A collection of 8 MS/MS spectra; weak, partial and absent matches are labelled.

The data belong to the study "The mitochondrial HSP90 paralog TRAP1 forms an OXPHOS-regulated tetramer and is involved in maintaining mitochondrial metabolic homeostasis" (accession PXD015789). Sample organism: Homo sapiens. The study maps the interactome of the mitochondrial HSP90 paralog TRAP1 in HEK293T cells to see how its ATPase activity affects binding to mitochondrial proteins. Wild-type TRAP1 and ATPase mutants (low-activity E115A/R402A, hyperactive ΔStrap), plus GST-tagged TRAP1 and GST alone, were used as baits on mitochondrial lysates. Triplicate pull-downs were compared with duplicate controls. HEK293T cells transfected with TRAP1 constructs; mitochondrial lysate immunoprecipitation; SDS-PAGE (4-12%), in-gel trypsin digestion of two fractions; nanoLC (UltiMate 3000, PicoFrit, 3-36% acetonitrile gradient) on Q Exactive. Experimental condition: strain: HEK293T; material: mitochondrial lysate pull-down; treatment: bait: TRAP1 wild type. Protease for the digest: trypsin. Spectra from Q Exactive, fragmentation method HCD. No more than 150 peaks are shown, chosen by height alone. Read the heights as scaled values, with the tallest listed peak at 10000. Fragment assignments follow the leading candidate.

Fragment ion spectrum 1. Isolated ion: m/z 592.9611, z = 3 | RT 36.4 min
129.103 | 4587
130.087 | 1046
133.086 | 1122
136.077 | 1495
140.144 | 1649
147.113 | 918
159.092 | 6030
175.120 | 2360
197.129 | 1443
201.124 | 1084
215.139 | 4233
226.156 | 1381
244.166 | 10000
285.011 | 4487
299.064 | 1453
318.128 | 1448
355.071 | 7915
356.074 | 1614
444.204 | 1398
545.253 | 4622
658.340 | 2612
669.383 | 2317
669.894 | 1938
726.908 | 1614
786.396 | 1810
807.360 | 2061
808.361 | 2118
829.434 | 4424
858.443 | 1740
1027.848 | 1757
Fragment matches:
y1	147.11
y2	244.17
y6	807.36
b3	444.20
b4	545.25
b5	658.34
b6	786.40
y1-H2O	129.10
y1-NH3	130.09
y2-H2O	226.16
imm W	159.09
y6 13C	808.36
Peptide candidates:
* (+26.02)-RM(+15.99)NTLQAIWMMDPK: good, 85%
Matched intensity: 47% | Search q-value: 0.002 | Source protein: Heat shock protein 75 kDa, mitochondrial (TRAP1, Q12931)

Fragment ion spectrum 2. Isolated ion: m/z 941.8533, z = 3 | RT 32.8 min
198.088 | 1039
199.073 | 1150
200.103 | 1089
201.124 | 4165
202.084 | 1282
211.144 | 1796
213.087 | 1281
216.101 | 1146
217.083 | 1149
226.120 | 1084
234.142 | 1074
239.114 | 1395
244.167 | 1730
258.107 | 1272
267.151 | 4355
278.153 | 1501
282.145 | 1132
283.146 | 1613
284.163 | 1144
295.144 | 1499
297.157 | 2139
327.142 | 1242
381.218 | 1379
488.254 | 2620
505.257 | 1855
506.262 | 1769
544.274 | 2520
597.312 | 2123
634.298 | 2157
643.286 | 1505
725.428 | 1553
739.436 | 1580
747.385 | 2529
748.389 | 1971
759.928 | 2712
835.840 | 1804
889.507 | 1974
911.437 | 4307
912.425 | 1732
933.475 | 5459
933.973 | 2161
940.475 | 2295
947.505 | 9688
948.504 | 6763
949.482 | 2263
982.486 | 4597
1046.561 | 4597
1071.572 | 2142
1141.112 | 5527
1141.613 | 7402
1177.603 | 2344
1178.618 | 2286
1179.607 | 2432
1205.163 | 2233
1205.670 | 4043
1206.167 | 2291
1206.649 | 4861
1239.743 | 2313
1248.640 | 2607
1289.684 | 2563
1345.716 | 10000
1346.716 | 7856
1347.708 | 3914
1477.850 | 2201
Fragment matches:
y5	505.26
y6	634.30
y7	747.39
y9	947.51
y10	1046.56
y11	1177.60
y12	1248.64
y13	1345.72
y21²⁺	1141.11
y22²⁺	1205.16
b2	201.12
b11	1239.74
b13	1477.85
b13²⁺	739.44
b3-H2O	297.16
b7-NH3	725.43
TN-H2O internal	198.09
DT-H2O internal	199.07
GAA internal	200.10
TN internal	216.10
DT internal	217.08
TH internal	239.11
y5 13C	506.26
y7 13C	748.39
y9 13C	948.50
y21²⁺ 13C	1141.61
y22²⁺ 13C	1205.67
y22²⁺ 13C2	1206.17
y13 13C	1346.72
Peptide candidates:
* VTNVKVTLRLDTHPAMVTVLEMGAAR via the M+1 peak: good, 90%
Matched intensity: 55% | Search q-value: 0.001 | Source protein: Heat shock protein 75 kDa, mitochondrial (TRAP1, Q12931)

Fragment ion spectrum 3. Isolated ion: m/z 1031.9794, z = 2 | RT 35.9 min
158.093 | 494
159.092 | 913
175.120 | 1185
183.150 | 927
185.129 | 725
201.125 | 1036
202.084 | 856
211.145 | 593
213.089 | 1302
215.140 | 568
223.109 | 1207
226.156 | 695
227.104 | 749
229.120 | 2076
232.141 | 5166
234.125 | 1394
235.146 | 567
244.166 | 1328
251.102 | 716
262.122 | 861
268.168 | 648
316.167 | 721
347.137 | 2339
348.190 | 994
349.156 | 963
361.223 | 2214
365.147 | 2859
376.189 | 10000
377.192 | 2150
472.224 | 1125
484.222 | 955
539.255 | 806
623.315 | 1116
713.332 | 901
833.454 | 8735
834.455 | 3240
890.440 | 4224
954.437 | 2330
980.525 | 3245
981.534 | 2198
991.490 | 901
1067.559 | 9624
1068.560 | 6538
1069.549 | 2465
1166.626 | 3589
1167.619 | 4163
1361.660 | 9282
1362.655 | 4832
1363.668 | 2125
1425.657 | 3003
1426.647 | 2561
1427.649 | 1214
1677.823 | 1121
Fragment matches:
y1	175.12
y3	361.22
y5	623.32
y8	954.44
y12	1425.66
y12²⁺	713.33
b2	229.12
b3	376.19
b4	539.26
y1-NH3	158.09
y8-CH4SO	890.44
y12-CH4SO	1361.66
a2	201.13
a3	348.19
PDMK internal	472.22
b3 13C	377.19
y12-CH4SO 13C	1362.66
y12-CH4SO 13C2	1363.67
Peptide candidates:
* (+27.99)-SIFYVPDMKPSM(+15.99)FDVSR: tentative, 40%
* S(+27.99)IFYVPDMKPSM(+15.99)FDVSR: tentative, 40%
The fragments leave the site open.
Source protein: Heat shock protein 75 kDa, mitochondrial (TRAP1, Q12931)

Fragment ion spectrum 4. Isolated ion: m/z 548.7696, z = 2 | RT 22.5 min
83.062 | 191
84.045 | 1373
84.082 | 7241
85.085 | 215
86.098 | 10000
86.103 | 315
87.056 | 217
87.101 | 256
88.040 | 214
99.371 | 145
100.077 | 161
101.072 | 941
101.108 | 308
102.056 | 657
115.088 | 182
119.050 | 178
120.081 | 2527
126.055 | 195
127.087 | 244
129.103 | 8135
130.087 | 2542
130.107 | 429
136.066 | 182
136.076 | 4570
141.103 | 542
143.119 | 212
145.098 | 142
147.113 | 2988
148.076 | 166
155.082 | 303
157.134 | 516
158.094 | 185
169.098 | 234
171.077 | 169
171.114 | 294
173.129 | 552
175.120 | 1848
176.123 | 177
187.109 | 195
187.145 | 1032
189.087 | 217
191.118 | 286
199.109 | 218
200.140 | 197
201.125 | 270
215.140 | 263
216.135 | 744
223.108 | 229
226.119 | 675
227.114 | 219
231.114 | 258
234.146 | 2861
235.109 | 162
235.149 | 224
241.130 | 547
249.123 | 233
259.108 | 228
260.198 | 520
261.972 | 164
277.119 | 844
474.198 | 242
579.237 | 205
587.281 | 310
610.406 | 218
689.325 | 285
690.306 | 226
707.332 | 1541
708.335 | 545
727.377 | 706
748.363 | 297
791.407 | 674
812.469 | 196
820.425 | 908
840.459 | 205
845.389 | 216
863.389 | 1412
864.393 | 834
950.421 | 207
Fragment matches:
y1	147.11
y2	234.15
y6	707.33
y7	820.43
b2	277.12
b6	748.36
b7	863.39
b8	950.42
y1-H2O	129.10
y1-NH3	130.09
y2-H2O	216.14
y6-H2O	689.33
y6-NH3	690.31
b2-H2O	259.11
b7-H2O	845.39
a1	148.08
a2	249.12
IS-CO internal	173.13
TI-CO internal	187.15
IS internal	201.13
TI internal	215.14
SRDD internal	474.20
imm K-NH3	84.08
imm L/I	86.10
imm D	88.04
imm K	101.11
imm F	120.08
imm K-NH3 13C	85.09
imm L/I 13C	87.10
y1-H2O 13C	130.11
y2 13C	235.15
y6 13C	708.34
b7 13C	864.39
Peptide candidates:
* (+27.99)-FTISRDDSK: fair, 70%
* FT(+27.99)ISRDDSK: speculative, 10%
* FT(+27.99)LSRDDSK: speculative, 10%

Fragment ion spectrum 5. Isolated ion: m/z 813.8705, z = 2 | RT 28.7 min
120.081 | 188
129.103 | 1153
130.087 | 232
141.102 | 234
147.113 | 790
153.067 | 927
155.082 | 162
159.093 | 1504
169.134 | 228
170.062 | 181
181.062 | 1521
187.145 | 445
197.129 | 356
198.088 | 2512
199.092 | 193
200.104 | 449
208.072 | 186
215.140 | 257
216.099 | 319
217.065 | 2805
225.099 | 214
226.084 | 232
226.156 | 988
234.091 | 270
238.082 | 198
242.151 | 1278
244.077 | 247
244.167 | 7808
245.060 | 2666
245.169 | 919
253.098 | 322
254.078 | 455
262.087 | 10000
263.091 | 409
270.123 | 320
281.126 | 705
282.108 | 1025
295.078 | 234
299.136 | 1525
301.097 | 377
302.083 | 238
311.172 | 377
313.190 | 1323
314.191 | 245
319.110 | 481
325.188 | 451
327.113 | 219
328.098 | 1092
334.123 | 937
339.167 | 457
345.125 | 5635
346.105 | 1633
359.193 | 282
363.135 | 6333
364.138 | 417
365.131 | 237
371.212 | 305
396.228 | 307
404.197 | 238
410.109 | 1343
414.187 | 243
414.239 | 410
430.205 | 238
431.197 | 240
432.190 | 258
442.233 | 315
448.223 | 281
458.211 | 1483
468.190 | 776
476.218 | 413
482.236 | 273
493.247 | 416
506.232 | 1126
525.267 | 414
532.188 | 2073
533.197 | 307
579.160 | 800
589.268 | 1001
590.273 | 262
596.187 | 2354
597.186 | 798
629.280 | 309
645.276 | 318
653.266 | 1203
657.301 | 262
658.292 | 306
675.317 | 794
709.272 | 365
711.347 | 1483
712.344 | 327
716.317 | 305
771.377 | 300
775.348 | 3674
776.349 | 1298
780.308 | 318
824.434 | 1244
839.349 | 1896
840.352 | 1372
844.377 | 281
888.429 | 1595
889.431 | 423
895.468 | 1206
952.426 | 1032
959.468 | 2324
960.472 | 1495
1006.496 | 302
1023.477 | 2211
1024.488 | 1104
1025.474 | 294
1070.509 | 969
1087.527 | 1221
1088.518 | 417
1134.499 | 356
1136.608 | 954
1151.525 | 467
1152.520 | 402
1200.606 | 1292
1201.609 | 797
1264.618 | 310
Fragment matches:
y1	147.11
y2	244.17
y3	359.19
y5	653.27
y6	839.35
y7	952.43
y8	1023.48
y9	1151.53
y10	1264.62
b2	262.09
b3	363.14
b4	476.22
b6	675.32
y1-H2O	129.10
y1-NH3	130.09
y2-H2O	226.16
y9-NH3	1134.50
b2-CH4SO	198.09
b2-H2O	244.08
b2-NH3	245.06
b3-CH4SO	299.14
b3-H2O	345.13
b3-NH3	346.11
b4-H2O	458.21
b6-H2O	657.30
b6-NH3	658.29
b7-NH3	771.38
a2	234.09
a4	448.22
TL-CO internal	187.15
TL-H2O internal	197.13
QA internal	200.10
TL internal	215.14
NT internal	216.10
LQ internal	242.15
M(+31.99)M internal	295.08
LQA internal	313.19
AIW internal	371.21
M(+31.99)MD internal	410.11
TLQA internal	414.24
WM(+31.99)MD internal	596.19
imm W	159.09
b2-CH4SO 13C	199.09
y2 13C	245.17
b2 13C	263.09
LQA internal 13C	314.19
b3 13C	364.14
WM(+31.99)MD internal 13C	597.19
y6 13C	840.35
y8 13C	1024.49
y9 13C	1152.52
Peptide candidates:
* M(+15.99)NTLQAIWM(+31.99)MDPK: tentative, 45%
* M(+15.99)NTLQAIWMM(+31.99)DPK: tentative, 45%
The fragments leave the site open.
Source protein: Heat shock protein 75 kDa, mitochondrial (TRAP1, Q12931)

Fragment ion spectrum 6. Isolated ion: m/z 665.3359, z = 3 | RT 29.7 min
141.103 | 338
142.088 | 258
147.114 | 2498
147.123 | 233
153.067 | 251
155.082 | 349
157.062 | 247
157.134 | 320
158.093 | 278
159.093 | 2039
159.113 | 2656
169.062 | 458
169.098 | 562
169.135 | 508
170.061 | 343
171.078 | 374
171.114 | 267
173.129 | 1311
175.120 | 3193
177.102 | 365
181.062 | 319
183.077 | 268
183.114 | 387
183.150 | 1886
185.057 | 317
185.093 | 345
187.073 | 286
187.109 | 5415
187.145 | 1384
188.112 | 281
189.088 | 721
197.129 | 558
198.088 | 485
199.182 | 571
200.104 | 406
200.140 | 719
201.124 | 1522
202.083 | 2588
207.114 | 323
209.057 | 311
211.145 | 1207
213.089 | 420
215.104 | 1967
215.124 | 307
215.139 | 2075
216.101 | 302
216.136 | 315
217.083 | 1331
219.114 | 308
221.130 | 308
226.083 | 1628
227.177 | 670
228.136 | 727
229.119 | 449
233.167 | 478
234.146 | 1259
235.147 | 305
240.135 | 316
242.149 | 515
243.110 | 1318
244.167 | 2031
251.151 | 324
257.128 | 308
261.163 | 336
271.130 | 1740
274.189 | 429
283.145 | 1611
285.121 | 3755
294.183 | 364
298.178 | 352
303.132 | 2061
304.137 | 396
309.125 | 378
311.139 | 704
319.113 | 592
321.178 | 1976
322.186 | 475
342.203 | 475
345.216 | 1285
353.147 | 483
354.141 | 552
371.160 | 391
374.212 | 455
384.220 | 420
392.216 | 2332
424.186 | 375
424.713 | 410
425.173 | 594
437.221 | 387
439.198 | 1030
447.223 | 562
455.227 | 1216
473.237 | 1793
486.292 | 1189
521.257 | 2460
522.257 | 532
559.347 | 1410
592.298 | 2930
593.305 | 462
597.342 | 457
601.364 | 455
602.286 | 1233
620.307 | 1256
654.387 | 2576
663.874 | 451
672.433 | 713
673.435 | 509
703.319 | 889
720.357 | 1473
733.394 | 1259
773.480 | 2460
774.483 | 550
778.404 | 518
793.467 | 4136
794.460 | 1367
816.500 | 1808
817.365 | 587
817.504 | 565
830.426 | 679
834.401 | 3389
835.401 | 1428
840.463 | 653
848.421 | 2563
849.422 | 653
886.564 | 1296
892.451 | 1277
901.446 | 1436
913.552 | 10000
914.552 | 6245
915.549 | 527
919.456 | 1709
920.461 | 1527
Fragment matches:
y1	147.11
y2	234.15
y3	321.18
y4	392.22
y5	521.26
y6	592.30
y7	720.36
y8	834.40
b2	187.07
b5	473.24
b6	620.31
b7	733.39
b8	848.42
b8²⁺	424.71
b9	919.46
y2-H2O	216.14
y8-NH3	817.37
b2-H2O	169.06
b5-H2O	455.23
b9-H2O	901.45
AFLD internal	447.22
y2 13C	235.15
y5 13C	522.26
y6 13C	593.31
y8 13C	835.40
b8 13C	849.42
b9 13C	920.46
Peptide candidates:
* (+42.01)-SGSKAFLDALQNQAEASSK: good, 90%
Matched intensity: 25% | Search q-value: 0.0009 | Source protein: Heat shock protein 75 kDa, mitochondrial (TRAP1, Q12931)

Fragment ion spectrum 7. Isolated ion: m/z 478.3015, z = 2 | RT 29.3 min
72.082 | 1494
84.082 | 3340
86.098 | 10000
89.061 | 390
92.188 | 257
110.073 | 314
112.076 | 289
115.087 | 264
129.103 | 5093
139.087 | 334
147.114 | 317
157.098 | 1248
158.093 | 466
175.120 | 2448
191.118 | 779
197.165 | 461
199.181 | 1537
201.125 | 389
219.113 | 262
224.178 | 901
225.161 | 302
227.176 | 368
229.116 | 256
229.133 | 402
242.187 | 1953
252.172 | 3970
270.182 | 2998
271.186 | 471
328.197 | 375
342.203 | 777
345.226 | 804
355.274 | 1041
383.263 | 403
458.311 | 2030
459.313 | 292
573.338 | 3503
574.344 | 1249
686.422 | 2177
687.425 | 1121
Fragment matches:
y1	175.12
y3	345.23
y4	458.31
y5	573.34
y6	686.42
b1	157.10
b2	270.18
b3	383.26
y1-NH3	158.09
y2-NH3	229.13
y3-NH3	328.20
b2-H2O	252.17
a1	129.10
a2	242.19
a3	355.27
LL-CO internal	199.18
LL internal	227.18
LLD internal	342.20
imm V	72.08
imm K-NH3	84.08
imm L/I	86.10
b2 13C	271.19
y4 13C	459.31
y5 13C	574.34
y6 13C	687.43
Peptide candidates:
* (+27.99)-KLLDIVAR: fair, 65%
* K(+27.99)LLDIVAR: speculative, 20%
The fragments leave the site open.
Source protein: Heat shock protein 75 kDa, mitochondrial (TRAP1, Q12931)

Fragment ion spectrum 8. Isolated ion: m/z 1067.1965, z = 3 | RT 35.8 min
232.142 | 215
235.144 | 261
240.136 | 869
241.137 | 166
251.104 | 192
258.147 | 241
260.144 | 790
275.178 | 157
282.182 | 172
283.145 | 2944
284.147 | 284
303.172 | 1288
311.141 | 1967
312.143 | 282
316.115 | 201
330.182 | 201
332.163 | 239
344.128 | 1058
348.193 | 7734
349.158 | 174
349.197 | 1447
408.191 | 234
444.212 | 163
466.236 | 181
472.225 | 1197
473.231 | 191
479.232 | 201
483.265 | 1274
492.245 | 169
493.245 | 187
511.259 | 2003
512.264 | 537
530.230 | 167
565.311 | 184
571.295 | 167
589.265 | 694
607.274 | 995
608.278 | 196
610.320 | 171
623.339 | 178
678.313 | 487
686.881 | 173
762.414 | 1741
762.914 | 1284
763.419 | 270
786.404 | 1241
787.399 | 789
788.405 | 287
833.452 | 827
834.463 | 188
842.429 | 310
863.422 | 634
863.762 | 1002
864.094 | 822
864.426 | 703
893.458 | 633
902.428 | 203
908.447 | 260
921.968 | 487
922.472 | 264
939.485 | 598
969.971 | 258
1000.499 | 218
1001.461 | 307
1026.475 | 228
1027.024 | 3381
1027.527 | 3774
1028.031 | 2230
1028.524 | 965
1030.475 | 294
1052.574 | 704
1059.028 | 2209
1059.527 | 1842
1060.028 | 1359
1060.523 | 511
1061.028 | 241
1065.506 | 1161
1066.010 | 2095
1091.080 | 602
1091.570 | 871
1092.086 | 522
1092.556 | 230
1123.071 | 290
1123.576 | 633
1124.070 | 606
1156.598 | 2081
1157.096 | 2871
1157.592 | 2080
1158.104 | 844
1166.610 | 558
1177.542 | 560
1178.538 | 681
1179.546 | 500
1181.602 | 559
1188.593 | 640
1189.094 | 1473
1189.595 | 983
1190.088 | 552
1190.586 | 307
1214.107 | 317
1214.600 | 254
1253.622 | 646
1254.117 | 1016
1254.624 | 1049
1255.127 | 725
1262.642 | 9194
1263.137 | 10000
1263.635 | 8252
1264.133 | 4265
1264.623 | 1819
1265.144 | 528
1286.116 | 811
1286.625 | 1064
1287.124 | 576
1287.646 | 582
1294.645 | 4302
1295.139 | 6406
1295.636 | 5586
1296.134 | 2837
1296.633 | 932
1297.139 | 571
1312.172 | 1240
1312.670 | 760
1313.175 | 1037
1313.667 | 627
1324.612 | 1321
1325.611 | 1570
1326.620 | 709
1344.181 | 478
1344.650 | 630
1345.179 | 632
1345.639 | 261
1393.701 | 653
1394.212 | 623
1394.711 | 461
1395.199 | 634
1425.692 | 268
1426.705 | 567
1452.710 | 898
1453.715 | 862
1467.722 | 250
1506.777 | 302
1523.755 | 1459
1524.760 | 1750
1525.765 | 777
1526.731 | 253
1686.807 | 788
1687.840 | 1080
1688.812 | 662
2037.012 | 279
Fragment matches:
y9	939.49
y10	1052.57
y11	1181.60
y14²⁺	762.41
y16²⁺	893.46
y19²⁺	1059.03
y20²⁺	1123.07
y21²⁺	1188.59
y23²⁺	1294.65
y24²⁺	1344.18
y25²⁺	1425.69
b3	348.19
b4	511.26
b5	610.32
y3-NH3	408.19
y14-NH3	1506.78
y19-CH4SO²⁺	1027.02
y21-CH4SO²⁺	1156.60
y24-CH4SO²⁺	1312.17
y25-CH4SO²⁺	1393.70
b3-H2O	330.18
b4-H2O	493.25
b23-H2O²⁺	1286.12
a4	483.27
LGS-H2O internal	240.14
LGS internal	258.15
PDM internal	344.13
PDMK internal	472.23
LGS-H2O internal 13C	241.14
b3 13C	349.20
PDMK internal 13C	473.23
b4 13C	512.26
y14²⁺ 13C	762.91
y14²⁺ 13C2	763.42
y19-CH4SO²⁺ 13C	1027.53
y19-CH4SO²⁺ 13C2	1028.03
y19-CH4SO²⁺ 13C3	1028.52
y19²⁺ 13C	1059.53
y19²⁺ 13C2	1060.03
y19²⁺ 13C3	1060.52
y20²⁺ 13C	1123.58
y20²⁺ 13C2	1124.07
y21-CH4SO²⁺ 13C	1157.10
y21-CH4SO²⁺ 13C2	1157.59
y21-CH4SO²⁺ 13C3	1158.10
y21²⁺ 13C	1189.09
y21²⁺ 13C2	1189.60
y21²⁺ 13C3	1190.09
b23-H2O²⁺ 13C	1286.63
b23-H2O²⁺ 13C2	1287.12
y23²⁺ 13C	1295.14
y23²⁺ 13C2	1295.64
y23²⁺ 13C3	1296.13
y24-CH4SO²⁺ 13C	1312.67
y24-CH4SO²⁺ 13C2	1313.18
y24-CH4SO²⁺ 13C3	1313.67
y25-CH4SO²⁺ 13C	1394.21
y25-CH4SO²⁺ 13C2	1394.71
Peptide candidates:
* SIFYVPDMKPSM(+15.99)FDVSRELGSSVALYSR via the M+2 peak: good, 85%
Matched intensity: 48% | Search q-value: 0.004 | Source protein: Heat shock protein 75 kDa, mitochondrial (TRAP1, Q12931)